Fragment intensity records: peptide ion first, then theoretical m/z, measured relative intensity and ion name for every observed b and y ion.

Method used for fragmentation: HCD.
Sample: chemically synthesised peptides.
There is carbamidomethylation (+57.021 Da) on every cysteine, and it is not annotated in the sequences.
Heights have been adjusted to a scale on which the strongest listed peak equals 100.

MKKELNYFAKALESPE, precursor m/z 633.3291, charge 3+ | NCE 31
148.06 : 4 y1, 245.11 : 100 y2,
260.14 : 4 b2, 332.15 : 11 y3,
372.71 : 1 b6(2+), 388.24 : 1 b3,
422.72 : 1 y8(2+), 454.24 : 2 b7(2+),
461.19 : 1 y4, 517.28 : 2 b4,
527.77 : 2 b8(2+), 563.29 : 1 b9(2+),
627.34 : 2 b10(2+), 630.36 : 2 b5,
662.86 : 3 b11(2+), 719.40 : 3 b12(2+),
744.41 : 2 b6, 773.40 : 1 y7,
783.92 : 4 b13(2+), 819.92 : 2 y14(2+),
827.44 : 14 b14(2+), 844.44 : 3 y8,
875.96 : 1 b15(2+), 883.97 : 1 y15(2+),
907.47 : 2 b7, 991.51 : 1 y9,
1054.54 : 1 b8, 1125.58 : 2 b9,
1154.57 : 1 y10, 1253.67 : 1 b10,
1324.71 : 1 b11

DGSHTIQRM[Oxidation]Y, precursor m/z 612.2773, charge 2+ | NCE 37
173.06 : 29 b2, 182.08 : 13 y1,
260.09 : 8 b3, 329.12 : 11 y2,
397.15 : 68 b4, 448.22 : 45 b8(2+),
482.74 : 40 y7(2+), 498.19 : 69 b5,
521.74 : 16 b9(2+), 526.25 : 10 y8(2+),
554.76 : 16 y9(2+), 611.28 : 21 b6,
613.28 : 53 y4, 726.36 : 68 y5,
739.34 : 17 b7, 827.41 : 100 y6,
895.44 : 5 b8, 964.47 : 11 y7,
1051.50 : 2 y8

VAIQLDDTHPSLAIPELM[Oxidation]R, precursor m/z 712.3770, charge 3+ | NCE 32
171.11 : 72 b2, 175.12 : 19 y1,
284.20 : 14 b3, 331.17 : 26 y5(2+),
412.26 : 10 b4, 435.24 : 11 y3,
571.82 : 6 y10(2+), 640.34 : 5 y11(2+),
661.33 : 93 y5, 690.87 : 9 y12(2+),
748.38 : 11 y13(2+), 774.42 : 23 y6,
805.90 : 25 y14(2+), 845.45 : 22 y7,
862.44 : 78 y15(2+), 926.47 : 34 y16(2+),
958.54 : 6 y8, 983.01 : 21 y17(2+),
1018.53 : 12 y18(2+), 1045.57 : 13 y9,
1142.62 : 100 y10

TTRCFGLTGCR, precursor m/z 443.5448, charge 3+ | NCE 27
175.12 : 3 y1, 196.59 : 1 y3(2+),
203.10 : 9 b2, 247.11 : 13 y4(2+),
260.12 : 1 b4(2+), 303.66 : 1 y5(2+),
333.66 : 1 b5(2+), 335.15 : 5 y2,
359.20 : 3 b3, 362.17 : 7 b6(2+),
392.17 : 44 y3, 418.71 : 3 b7(2+),
469.23 : 3 b8(2+), 493.22 : 100 y4,
519.23 : 4 b4, 563.77 : 14 y9(2+),
606.30 : 17 y5, 614.29 : 15 y10(2+),
663.32 : 14 y6, 666.30 : 4 b5,
723.32 : 48 b6, 836.41 : 14 b7

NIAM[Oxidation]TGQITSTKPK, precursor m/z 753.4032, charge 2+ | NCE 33
147.11 : 11 y1, 228.13 : 100 b2,
244.17 : 76 y2, 299.17 : 56 b3,
372.26 : 13 y3, 446.21 : 17 b4,
473.31 : 7 y4, 530.80 : 8 y10(2+),
547.25 : 8 b5, 560.34 : 23 y5,
604.32 : 18 y11(2+), 631.82 : 5 b12(2+),
639.84 : 59 y12(2+), 661.39 : 42 y6,
696.38 : 9 y13(2+), 732.33 : 6 b7,
774.47 : 22 y7, 845.42 : 6 b8,
902.53 : 11 y8, 946.47 : 3 b9,
959.55 : 42 y9, 1060.60 : 50 y10,
1207.64 : 25 y11, 1262.64 : 4 b12,
1278.67 : 43 y12

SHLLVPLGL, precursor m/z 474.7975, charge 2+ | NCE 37
132.10 : 49 y1, 189.12 : 48 y2,
225.10 : 58 b2, 302.21 : 4 y3,
324.20 : 2 b6(2+), 338.18 : 100 b3,
399.26 : 8 y4, 409.25 : 2 b8(2+),
451.27 : 77 b4, 550.33 : 70 b5,
647.39 : 4 b6, 760.47 : 1 b7,
817.49 : 1 b8

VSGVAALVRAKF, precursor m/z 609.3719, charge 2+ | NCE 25
166.09 : 13 y1, 187.11 : 17 b2,
244.13 : 26 b3, 294.18 : 9 y2,
343.20 : 39 b4, 365.22 : 6 y3,
414.23 : 20 b5, 438.28 : 11 y8(2+),
485.27 : 16 b6, 487.81 : 8 y9(2+),
516.32 : 44 y10(2+), 521.32 : 18 y4,
526.83 : 39 b11(2+), 559.84 : 56 y11(2+),
598.36 : 17 b7, 620.39 : 33 y5,
697.42 : 4 b8, 733.47 : 35 y6,
804.51 : 57 y7, 853.53 : 7 b9,
875.55 : 100 y8, 924.56 : 10 b10,
974.61 : 5 y9, 1031.64 : 19 y10,
1118.67 : 6 y11

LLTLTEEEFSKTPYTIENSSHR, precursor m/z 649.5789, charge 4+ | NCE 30
175.12 : 19 y1, 227.18 : 100 b2,
300.65 : 10 y5(2+), 312.18 : 8 y2,
328.22 : 25 b3, 365.17 : 11 y6(2+),
399.21 : 14 y3, 421.71 : 14 y7(2+),
472.23 : 13 y8(2+), 486.24 : 30 y4,
553.76 : 7 y9(2+), 600.28 : 70 y5,
602.29 : 49 y10(2+), 642.31 : 7 y16(3+),
652.82 : 16 y11(2+), 685.32 : 11 y17(3+),
716.86 : 8 y12(2+), 719.00 : 79 y18(3+),
729.33 : 93 y6, 756.70 : 27 y19(3+),
760.38 : 31 y13(2+), 790.38 : 60 y20(3+),
828.07 : 11 y21(3+), 833.91 : 28 y14(2+),
842.41 : 40 y7, 898.43 : 37 y15(2+),
943.46 : 27 y8, 962.96 : 45 y16(2+),
1027.48 : 22 y17(2+), 1055.53 : 12 b18(2+),
1078.00 : 67 y18(2+), 1106.52 : 8 y9,
1203.58 : 45 y10, 1304.62 : 9 y11

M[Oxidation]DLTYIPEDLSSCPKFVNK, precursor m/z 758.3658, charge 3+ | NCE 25
147.11 : 2 y1, 261.16 : 5 y2,
263.07 : 25 b2, 360.22 : 1 y3,
376.15 : 23 b3, 477.20 : 9 b4,
507.29 : 2 y4, 533.77 : 1 y9(2+),
590.31 : 2 y10(2+), 640.26 : 4 b5,
647.83 : 3 y11(2+), 712.35 : 2 y12(2+),
732.44 : 5 y6, 753.35 : 6 b6,
760.87 : 100 y13(2+), 817.42 : 24 y14(2+),
892.47 : 2 y7, 898.95 : 18 y15(2+),
949.47 : 25 y16(2+), 979.50 : 4 y8,
1006.01 : 7 y17(2+), 1063.53 : 2 y18(2+),
1066.54 : 6 y9, 1179.62 : 2 y10,
1294.65 : 2 y11, 1423.69 : 1 y12,
1520.74 : 13 y13

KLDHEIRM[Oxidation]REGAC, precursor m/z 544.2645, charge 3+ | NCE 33
179.05 : 45 y1, 242.19 : 8 b2,
250.09 : 4 y2, 357.21 : 18 b3,
446.75 : 1 b7(2+), 448.20 : 1 y7(2+),
494.27 : 4 b4, 504.74 : 49 y8(2+),
569.26 : 7 y9(2+), 623.31 : 17 b5,
637.79 : 68 y10(2+), 691.35 : 1 b11(2+),
695.30 : 87 y11(2+), 726.87 : 3 b12(2+),
736.40 : 2 b6, 751.85 : 100 y12(2+)

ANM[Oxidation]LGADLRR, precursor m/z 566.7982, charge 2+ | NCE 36
175.12 : 100 y1, 186.09 : 63 b2,
315.69 : 4 y5(2+), 331.22 : 3 y2,
333.12 : 39 b3, 344.20 : 11 y6(2+),
400.74 : 24 y7(2+), 444.30 : 61 y3,
474.26 : 14 y8(2+), 531.28 : 17 y9(2+),
630.37 : 5 y5, 687.39 : 32 y6,
800.47 : 12 y7, 958.48 : 5 b9

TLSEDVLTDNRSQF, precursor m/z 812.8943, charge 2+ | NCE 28
166.09 : 16 y1, 215.14 : 49 b2,
302.17 : 16 b3, 546.24 : 23 b5,
597.79 : 9 y10(2+), 645.31 : 24 b6,
651.32 : 25 y5, 766.35 : 26 y6,
867.40 : 99 y7, 980.48 : 100 y8,
1079.55 : 31 y9, 1194.57 : 28 y10,
1323.62 : 16 y11, 1410.65 : 50 y12